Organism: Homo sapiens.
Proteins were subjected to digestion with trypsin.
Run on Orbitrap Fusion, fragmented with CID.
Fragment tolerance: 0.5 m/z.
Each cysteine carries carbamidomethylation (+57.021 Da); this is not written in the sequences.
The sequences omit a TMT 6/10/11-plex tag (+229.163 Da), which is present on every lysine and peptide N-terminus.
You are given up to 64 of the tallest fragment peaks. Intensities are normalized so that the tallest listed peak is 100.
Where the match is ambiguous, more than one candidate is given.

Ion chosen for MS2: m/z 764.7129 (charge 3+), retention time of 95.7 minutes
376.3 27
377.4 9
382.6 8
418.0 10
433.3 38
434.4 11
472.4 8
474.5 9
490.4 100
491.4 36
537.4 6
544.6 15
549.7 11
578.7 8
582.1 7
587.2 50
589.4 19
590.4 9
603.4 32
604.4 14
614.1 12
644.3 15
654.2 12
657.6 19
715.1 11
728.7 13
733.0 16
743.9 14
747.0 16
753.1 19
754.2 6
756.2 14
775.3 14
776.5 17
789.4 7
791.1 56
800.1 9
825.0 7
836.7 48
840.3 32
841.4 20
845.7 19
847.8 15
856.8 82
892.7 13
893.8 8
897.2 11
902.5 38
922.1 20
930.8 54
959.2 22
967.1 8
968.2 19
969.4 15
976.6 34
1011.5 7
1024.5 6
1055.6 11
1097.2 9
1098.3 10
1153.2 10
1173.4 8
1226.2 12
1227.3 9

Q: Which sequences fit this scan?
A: FNYSVQEESDTCLGGK - near certain

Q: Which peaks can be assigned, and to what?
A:
- 490.4: y3
- 930.8: b14 2+
- 433.3: y2
- 491.4: y3 M+1
- 603.4: y4
- 376.3: y1
- 959.2: b15 2+
- 845.7: b12 2+
- 657.6: b9 2+
- 776.5: y12 2+
- 604.4: y4 M+1
- 614.1: b8 2+
- 434.4: y2 M+1
- 715.1: b10 2+
- 377.4: y1 M+1

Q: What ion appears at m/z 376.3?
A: The ion at m/z 376.3 is y1, corresponding to the last residue (K), charge 1+.

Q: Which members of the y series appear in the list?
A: y1, y2, y3, y4 and y12.

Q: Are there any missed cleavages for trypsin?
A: No, none.

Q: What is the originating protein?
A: BRCA2 and CDKN1A-interacting protein (BCCIP, Q9P287), residues 264 to 279.